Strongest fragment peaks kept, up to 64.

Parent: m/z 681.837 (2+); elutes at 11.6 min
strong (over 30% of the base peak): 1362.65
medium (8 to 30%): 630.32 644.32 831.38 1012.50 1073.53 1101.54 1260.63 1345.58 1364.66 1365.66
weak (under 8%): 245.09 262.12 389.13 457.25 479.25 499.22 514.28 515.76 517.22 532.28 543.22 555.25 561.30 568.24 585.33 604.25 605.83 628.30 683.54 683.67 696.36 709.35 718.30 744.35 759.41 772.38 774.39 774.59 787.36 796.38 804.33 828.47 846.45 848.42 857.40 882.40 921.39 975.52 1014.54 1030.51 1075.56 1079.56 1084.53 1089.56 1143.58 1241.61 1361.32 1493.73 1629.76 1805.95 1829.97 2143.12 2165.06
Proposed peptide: SGEDKSNIKAAWG (99%)
Calculated monoisotopic mass: 1361.6575 Da
Bond coverage: 9 of 12
Peak annotations: [(262.12, "y2"), (389.13, "b4"), (457.25, "int KAAW"), (479.25, "y9-NH3++"), (499.22, "b5-H2O"), (515.76, "b10++"), (517.22, "b5"), (532.28, "y5"), (604.25, "b6"), (644.32, "b12++"), (718.30, "b7"), (759.41, "y7"), (831.38, "b8"), (846.45, "y8"), (1012.50, "b10-H2O"), (1030.51, "b10"), (1084.53, "b11-NH3"), (1089.56, "y10"), (1101.54, "b11"), (1362.65, "precursor")]

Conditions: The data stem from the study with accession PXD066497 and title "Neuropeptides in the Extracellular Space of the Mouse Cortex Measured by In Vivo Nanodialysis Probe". Species sampled: Mus musculus. The peptides went into the measurement without being digested by a protease. MS/MS acquired on timsTOF Pro.